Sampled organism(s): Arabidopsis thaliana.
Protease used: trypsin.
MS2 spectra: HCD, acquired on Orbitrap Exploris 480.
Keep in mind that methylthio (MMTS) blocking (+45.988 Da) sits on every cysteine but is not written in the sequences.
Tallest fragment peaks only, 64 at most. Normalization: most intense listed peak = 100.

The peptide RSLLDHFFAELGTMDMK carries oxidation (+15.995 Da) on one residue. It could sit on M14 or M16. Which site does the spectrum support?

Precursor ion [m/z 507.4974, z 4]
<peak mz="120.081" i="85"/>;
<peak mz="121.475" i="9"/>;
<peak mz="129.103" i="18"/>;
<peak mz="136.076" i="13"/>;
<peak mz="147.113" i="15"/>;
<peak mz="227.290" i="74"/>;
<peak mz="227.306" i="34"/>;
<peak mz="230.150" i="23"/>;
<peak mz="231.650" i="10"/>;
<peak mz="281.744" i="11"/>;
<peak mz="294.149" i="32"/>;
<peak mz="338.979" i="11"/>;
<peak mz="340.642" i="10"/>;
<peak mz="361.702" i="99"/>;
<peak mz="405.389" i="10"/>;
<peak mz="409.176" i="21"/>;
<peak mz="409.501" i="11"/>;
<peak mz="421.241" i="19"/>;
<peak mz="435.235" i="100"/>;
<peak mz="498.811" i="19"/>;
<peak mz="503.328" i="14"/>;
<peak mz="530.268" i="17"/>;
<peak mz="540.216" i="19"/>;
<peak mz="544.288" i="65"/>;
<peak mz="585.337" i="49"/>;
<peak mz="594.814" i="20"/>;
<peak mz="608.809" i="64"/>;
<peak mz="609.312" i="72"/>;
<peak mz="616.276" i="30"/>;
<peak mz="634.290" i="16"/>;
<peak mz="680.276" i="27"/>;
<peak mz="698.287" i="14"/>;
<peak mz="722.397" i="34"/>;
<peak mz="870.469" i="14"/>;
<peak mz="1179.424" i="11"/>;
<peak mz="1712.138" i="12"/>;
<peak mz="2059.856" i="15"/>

The site is M16, that is, RSLLDHFFAELGTMDM[Oxidation]K. The observation of y(2) at 294.149 and y(3) at 409.176 is consistent with M16 and inconsistent with M14.

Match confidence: 0.99
Fragment assignments:
mz,ion
120.081,immonium F
129.103,y(1)-H2O
147.113,y(1)
230.150,y(2)-CH4SO
294.149,y(2)
340.642,y(6)-H2O 2+
361.702,b(6) 2+
409.176,y(3)
435.235,b(7) 2+
540.216,y(4)
544.288,b(9) 2+
585.337,b(5)
608.809,b(10) 2+
609.312,b(10) 2+ 13C
634.290,y(6)-CH4SO
680.276,y(6)-H2O
698.287,y(6)
722.397,b(6)